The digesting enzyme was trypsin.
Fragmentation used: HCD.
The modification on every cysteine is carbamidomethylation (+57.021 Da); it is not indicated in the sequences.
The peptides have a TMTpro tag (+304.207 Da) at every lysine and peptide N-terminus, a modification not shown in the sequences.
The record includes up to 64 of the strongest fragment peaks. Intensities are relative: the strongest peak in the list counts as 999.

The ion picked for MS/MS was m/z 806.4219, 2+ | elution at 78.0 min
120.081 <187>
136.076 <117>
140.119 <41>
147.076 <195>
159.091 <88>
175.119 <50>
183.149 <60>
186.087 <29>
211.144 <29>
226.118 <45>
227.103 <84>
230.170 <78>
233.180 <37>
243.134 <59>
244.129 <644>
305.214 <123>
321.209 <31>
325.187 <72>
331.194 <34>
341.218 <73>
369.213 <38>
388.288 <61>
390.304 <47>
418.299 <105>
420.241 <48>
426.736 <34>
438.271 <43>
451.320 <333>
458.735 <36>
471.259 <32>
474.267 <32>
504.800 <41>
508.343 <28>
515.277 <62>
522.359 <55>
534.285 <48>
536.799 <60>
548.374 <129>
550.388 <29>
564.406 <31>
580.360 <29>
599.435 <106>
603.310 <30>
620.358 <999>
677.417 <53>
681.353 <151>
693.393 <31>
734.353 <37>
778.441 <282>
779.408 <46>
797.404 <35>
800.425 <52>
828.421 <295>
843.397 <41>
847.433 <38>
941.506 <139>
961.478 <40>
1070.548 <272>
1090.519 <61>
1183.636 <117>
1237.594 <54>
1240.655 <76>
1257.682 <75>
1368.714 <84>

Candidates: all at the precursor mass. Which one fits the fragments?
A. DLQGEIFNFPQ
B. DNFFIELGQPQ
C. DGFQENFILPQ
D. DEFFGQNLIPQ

B; DNFFIELGQPQ.

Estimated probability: 99%
Fragment annotation: 120.08 imm F | 147.08 y_1 | 226.12 y_2-H2O | 227.10 y_2-NH3 | 244.13 y_2 | 305.21 tag ion | 420.24 b_1 | 534.29 b_2 | 681.35 b_3 | 800.43 a_4 | 828.42 b_4 | 941.51 b_5 | 1070.55 b_6 | 1183.64 b_7 | 1240.66 b_8 | 1368.71 b_9